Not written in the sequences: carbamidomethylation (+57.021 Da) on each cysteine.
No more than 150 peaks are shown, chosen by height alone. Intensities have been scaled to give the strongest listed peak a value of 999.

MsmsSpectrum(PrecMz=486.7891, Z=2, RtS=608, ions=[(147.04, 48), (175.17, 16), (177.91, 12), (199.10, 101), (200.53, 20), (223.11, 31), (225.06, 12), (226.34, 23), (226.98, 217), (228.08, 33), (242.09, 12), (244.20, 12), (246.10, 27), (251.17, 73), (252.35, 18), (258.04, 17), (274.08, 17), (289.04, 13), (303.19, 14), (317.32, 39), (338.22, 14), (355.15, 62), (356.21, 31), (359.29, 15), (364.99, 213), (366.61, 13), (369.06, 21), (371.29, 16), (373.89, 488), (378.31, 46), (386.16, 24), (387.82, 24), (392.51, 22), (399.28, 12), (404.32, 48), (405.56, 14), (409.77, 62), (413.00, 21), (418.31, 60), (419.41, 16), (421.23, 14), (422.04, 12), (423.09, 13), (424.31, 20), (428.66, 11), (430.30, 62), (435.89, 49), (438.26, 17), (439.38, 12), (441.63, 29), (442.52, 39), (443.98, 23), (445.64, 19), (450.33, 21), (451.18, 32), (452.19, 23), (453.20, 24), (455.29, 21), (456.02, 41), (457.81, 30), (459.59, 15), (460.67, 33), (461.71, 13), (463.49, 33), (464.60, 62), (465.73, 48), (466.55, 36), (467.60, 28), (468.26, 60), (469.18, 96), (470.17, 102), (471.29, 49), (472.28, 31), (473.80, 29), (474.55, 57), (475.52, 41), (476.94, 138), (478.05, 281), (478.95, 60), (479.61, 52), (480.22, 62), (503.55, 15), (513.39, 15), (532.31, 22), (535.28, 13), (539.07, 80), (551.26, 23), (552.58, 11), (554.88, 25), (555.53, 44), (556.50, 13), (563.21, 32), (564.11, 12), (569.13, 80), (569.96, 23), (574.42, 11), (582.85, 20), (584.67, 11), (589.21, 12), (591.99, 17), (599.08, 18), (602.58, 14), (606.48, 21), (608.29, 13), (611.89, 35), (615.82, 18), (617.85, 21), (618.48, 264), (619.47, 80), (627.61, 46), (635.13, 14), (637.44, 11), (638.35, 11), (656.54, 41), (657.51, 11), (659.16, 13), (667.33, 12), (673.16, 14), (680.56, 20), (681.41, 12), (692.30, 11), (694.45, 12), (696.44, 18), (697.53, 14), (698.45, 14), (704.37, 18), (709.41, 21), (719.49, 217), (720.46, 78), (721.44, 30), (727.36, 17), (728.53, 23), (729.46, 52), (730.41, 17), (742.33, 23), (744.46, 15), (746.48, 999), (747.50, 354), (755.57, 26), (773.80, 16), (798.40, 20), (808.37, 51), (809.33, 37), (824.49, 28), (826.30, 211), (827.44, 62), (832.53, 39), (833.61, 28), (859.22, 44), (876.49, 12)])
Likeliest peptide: LLQEATAVK (very strong, 99%)
Elemental formula: C43H77N11O14
Monoisotopic mass: 971.5651 Da
Precursor error: -1.5 ppm
Matched intensity: 44%
Protein: 60S ribosomal protein L8 (LEL_02850, A0A168IKB6)
Precursor neutral mass: 971.564 Da
Peaks accounted for: 746.48 y7, 373.89 y7^2, 747.50 y7+i, 478.05 parent-H2O^2, 618.48 y6, 226.98 b2, 826.30 b8, 199.10 a2, 619.47 y6+i, 355.15 b3, 827.44 b8+i, 808.37 b8-H2O, 147.04 y1, 246.10 y2, 709.41 b7-H2O

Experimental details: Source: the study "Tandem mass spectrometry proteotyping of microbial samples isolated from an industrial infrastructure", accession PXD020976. Digestion enzyme: trypsin. Instrument used: LTQ Orbitrap. Fragment masses are of low resolution, good to about 0.5 m/z.